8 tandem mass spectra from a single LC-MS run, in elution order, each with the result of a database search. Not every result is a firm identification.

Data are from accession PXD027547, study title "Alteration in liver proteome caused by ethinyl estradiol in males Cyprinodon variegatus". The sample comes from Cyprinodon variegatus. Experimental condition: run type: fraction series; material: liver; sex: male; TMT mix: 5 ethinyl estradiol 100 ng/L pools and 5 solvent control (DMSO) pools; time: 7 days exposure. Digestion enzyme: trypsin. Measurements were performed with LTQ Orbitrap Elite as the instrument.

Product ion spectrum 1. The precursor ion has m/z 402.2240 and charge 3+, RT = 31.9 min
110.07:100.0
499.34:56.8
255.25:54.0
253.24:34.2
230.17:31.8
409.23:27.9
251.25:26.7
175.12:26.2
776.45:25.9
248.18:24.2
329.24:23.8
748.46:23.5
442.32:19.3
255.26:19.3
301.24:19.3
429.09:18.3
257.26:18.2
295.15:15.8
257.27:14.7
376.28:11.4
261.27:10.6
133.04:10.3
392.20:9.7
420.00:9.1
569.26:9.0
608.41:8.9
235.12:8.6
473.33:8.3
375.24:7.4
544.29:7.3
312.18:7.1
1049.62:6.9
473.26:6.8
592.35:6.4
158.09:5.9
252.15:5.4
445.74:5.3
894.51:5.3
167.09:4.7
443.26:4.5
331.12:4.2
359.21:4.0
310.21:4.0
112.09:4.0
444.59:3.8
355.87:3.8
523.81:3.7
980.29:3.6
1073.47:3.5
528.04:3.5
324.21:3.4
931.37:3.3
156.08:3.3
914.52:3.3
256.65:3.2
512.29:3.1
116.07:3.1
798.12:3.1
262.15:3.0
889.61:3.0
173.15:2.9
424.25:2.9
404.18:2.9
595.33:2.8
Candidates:
* [+229.1629]-VIGHC[+57.0215]PHR: 0.95
Modified residues: a TMT 6/10/11-plex tag on the N-terminus and carbamidomethylation on C5; Cleavages seen: 7 of 7; Species: Cyprinodon variegatus
Fragment ions: immonium H = 110.07, immonium R-NH3 = 112.09, immonium C(cam) = 133.04, y1-NH3 = 158.09, y1 = 175.12, whole tag = 230.17, y2-NH3 = 295.15, a1 = 301.24, y2 = 312.18, b1 = 329.24, y3-NH3 = 392.20, y3 = 409.23, b2 = 442.32, b3 = 499.34, y4 = 569.26

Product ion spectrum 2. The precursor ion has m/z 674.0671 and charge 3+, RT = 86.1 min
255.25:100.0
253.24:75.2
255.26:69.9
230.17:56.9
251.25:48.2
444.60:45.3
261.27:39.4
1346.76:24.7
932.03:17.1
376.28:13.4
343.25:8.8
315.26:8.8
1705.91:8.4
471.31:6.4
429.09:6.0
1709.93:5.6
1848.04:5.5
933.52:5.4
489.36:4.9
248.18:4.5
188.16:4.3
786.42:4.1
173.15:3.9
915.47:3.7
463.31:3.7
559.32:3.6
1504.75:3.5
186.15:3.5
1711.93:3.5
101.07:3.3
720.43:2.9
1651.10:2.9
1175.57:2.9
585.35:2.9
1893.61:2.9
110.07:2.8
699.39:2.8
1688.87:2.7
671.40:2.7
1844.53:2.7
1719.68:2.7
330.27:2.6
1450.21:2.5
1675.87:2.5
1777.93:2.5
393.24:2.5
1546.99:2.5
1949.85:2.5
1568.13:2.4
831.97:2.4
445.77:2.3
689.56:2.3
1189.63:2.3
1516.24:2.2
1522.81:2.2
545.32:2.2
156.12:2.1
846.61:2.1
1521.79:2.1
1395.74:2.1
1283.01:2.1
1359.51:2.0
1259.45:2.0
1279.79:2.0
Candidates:
* [+229.1629]-LQNNSEMQK[+229.1629]LK[+229.1629]: 0.90
Modified residues: a TMT 6/10/11-plex tag on the N-terminus, a TMT 6/10/11-plex tag on K9 and a TMT 6/10/11-plex tag on K11; Cleavages seen: 9 of 10; Species: Cyprinodon variegatus
Fragment ions: immonium Q = 101.07, whole tag = 230.17, a1 = 315.26, b1 = 343.25, y1 = 376.28, b2 = 471.31, y2 = 489.36, b3 = 585.35, a4 = 671.40, b4 = 699.39, b5 = 786.42, y3 = 846.61, b6 = 915.47

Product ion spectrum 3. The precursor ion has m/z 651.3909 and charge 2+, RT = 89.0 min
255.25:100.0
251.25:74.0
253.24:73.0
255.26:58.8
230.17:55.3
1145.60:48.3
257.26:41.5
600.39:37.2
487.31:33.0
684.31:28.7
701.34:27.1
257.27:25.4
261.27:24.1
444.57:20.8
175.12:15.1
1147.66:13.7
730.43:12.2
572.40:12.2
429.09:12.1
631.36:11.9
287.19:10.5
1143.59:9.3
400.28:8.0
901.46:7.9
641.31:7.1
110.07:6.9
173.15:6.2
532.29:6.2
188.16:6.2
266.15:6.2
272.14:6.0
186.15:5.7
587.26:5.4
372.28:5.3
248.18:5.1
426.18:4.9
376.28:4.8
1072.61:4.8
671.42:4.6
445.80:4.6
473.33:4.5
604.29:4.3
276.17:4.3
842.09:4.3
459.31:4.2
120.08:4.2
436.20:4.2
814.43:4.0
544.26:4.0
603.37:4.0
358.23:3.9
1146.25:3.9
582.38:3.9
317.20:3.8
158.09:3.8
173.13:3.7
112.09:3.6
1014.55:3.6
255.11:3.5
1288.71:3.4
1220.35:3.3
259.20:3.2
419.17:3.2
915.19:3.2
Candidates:
* [+229.1629]-SQSVVLGLNR: 0.70
Fragment ions: immonium R-NH3 = 112.09, y1-NH3 = 158.09, y1 = 175.12, whole tag = 230.17, y2-NH3 = 272.14, b1 = 317.20, b3 = 532.29, a4 = 603.37, b4 = 631.36, y6 = 671.42, b5 = 730.43

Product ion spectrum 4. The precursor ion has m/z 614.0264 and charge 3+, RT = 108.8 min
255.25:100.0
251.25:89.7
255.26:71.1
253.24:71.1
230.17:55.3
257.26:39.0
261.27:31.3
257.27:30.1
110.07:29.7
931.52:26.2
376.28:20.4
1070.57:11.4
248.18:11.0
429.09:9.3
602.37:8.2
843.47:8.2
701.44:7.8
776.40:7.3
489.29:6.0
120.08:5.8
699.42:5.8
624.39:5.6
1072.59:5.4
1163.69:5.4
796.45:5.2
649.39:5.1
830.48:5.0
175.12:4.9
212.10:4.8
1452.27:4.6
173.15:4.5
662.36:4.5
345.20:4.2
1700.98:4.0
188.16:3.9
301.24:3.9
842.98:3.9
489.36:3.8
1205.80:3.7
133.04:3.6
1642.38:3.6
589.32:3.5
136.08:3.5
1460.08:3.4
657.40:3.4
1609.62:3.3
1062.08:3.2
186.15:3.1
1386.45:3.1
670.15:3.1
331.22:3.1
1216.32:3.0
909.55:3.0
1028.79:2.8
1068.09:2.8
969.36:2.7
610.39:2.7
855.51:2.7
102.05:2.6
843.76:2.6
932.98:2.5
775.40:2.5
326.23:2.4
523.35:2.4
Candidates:
* [+229.1629]-DNK[+229.1629]DLFC[+57.0215]IK[+229.1629]: 0.90
Modified residues: a TMT 6/10/11-plex tag on the N-terminus, a TMT 6/10/11-plex tag on K3, carbamidomethylation on C7 and a TMT 6/10/11-plex tag on K9; Cleavages seen: 6 of 8
Fragment ions: immonium F = 120.08, immonium C(cam) = 133.04, whole tag = 230.17, b1 = 345.20, y1 = 376.28, y2 = 489.36, y3 = 649.39, y4 = 796.45, y5 = 909.55, b4 = 931.52

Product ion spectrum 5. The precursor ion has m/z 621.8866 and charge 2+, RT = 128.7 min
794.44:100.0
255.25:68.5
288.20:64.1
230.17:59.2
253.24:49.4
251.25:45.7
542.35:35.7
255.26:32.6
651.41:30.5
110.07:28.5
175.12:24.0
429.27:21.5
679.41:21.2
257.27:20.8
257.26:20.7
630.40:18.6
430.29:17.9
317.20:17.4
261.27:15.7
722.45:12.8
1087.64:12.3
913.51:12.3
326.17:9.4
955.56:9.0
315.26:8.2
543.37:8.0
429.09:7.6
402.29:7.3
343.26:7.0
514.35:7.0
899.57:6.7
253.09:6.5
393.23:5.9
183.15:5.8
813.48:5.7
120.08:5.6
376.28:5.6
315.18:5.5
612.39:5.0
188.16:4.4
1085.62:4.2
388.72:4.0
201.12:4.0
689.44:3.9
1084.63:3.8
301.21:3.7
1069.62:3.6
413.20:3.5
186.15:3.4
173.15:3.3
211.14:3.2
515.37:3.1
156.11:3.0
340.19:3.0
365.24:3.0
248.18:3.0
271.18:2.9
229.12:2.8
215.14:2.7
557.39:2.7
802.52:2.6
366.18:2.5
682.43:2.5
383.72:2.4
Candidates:
* [+229.1629]-SIISPLDLR: 0.75
Fragment ions: y1 = 175.12, whole tag = 230.17, y2-NH3 = 271.18, y2 = 288.20, b1 = 317.20, a2 = 402.29, b2 = 430.29, a3 = 515.37, b3 = 543.37, b4-H2O = 612.39, b4 = 630.40, y7 = 813.48, b7 = 955.56

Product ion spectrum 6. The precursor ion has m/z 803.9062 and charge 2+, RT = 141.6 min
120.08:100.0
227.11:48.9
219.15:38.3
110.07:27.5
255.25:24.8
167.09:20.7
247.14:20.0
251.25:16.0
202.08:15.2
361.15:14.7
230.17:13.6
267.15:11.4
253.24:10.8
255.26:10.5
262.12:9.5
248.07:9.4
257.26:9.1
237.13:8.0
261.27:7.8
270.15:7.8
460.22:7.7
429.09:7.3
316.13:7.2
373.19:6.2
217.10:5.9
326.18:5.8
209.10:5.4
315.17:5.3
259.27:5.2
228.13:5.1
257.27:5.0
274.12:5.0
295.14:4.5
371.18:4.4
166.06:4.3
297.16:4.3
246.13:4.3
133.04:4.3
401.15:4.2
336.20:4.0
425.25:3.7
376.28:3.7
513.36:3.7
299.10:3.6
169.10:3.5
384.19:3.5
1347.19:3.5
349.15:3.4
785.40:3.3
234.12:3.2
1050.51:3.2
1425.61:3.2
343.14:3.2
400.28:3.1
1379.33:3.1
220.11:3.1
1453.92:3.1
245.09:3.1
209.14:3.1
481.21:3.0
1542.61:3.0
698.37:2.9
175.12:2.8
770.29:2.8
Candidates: unassigned

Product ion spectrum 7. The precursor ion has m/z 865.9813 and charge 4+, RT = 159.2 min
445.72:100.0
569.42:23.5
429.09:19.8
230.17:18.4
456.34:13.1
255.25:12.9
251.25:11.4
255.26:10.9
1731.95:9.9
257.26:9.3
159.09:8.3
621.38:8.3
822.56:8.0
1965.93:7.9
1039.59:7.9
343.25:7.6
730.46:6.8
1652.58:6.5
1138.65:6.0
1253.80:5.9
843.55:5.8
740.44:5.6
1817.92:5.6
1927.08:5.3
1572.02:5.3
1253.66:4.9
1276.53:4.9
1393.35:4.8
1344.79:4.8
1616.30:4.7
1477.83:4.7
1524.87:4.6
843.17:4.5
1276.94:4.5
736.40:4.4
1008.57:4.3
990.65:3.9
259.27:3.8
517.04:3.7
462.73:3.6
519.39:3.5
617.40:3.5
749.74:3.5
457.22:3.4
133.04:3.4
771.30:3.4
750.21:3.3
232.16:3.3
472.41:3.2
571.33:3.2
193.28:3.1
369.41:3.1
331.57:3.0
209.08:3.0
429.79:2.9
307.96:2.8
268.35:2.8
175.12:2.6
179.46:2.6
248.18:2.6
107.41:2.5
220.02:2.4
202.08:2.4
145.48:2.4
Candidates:
* [+229.1629]-LILPVGPAGGNQMLEQYDK[+229.1629]LEDGSTK[+229.1629]: 0.90
Modified residues: a TMT 6/10/11-plex tag on the N-terminus, a TMT 6/10/11-plex tag on K19 and a TMT 6/10/11-plex tag on K26; Cleavages seen: 8 of 25; Species: Cyprinodon variegatus
Fragment ions: whole tag = 230.17, b1 = 343.25, b2 = 456.34, b3 = 569.42, y4 = 621.38, y5 = 736.40, b6 = 822.56, b8 = 990.65, b13 = 1477.83

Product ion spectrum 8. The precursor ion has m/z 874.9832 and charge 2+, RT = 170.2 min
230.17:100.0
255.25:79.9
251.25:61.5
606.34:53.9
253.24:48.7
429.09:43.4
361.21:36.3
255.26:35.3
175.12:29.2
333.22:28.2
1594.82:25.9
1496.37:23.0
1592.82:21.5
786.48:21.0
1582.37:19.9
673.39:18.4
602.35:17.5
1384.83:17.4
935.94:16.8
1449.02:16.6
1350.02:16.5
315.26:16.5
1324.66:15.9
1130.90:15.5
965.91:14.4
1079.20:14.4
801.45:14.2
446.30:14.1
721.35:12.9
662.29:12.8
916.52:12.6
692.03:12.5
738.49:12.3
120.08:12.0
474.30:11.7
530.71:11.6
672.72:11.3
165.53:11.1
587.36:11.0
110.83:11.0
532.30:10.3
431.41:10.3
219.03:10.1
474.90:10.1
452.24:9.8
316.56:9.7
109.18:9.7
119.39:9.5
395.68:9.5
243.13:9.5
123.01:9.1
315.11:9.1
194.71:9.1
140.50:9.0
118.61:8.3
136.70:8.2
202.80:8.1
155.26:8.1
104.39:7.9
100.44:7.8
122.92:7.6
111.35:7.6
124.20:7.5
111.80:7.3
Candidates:
* [+229.1629]-MIQALELDGNLFR: 0.95
Modified residues: a TMT 6/10/11-plex tag on the N-terminus; Cleavages seen: 7 of 12; Species: Cyprinodon variegatus
Fragment ions: immonium F = 120.08, y1 = 175.12, whole tag = 230.17, a1 = 333.22, b1 = 361.21, a2 = 446.30, b2 = 474.30, b3 = 602.35, y5 = 606.34, b4 = 673.39, b5 = 786.48